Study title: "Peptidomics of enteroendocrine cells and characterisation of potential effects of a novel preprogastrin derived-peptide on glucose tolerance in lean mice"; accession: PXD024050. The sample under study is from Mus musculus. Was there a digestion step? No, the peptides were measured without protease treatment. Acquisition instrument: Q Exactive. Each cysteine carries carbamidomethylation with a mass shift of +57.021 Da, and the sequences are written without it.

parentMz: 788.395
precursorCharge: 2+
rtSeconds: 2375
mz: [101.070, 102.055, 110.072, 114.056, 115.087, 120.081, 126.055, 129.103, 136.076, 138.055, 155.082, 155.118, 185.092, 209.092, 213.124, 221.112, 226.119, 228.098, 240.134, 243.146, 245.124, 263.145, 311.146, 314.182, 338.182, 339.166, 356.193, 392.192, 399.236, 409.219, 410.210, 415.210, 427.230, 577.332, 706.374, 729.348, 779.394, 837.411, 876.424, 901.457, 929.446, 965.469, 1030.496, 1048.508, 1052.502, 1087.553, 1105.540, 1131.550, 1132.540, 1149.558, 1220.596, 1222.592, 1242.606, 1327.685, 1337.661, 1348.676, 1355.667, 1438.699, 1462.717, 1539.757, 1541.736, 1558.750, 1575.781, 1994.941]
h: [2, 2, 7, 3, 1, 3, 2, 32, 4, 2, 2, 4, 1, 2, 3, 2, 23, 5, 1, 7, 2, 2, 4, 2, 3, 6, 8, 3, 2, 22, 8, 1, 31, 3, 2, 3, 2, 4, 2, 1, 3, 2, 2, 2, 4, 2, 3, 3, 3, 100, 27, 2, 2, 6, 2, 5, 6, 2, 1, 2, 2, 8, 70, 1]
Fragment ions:
  1149.558 y_10
  1575.781 parent
  427.230 b_4
  1220.596 y_11
  409.219 b_4-H2O
  410.210 b_4-NH3
  356.193 b_3
  243.146 int NK
  1355.667 b_12
  1327.685 a_12
  339.166 b_3-NH3
  228.098 b_2
  1348.676 y_12
  1052.502 y_9
  837.411 y_7
  114.056 b_1
  1132.540 y_10-NH3
  577.332 y_5
  338.182 b_3-H2O
  1131.550 y_10-H2O
  1242.606 b_11
  399.236 a_4
  706.374 y_6
  102.055 y_1-H2O
  314.182 int NKA
  1337.661 b_12-H2O
  779.394 parent-H2O++
  965.469 y_8
  1438.699 b_13-H2O
  101.070 Q immonium
  221.112 y_2
  185.092 int PS
  1462.717 y_13
Suggested sequence: (+42.01)-ANKAPSQMERSITT
Match confidence: secure
Other contenders: none in contention
PTMs: acetylation on the N-terminus; Chemical formula: C64H110N20O24S; Calculated mass: 1574.7723 Da; Intensity explained: 72%; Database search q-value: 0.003; Source protein: Protein S100-A9 (S100a9, P31725); Protein positions: 2-15; Taxon: Mus musculus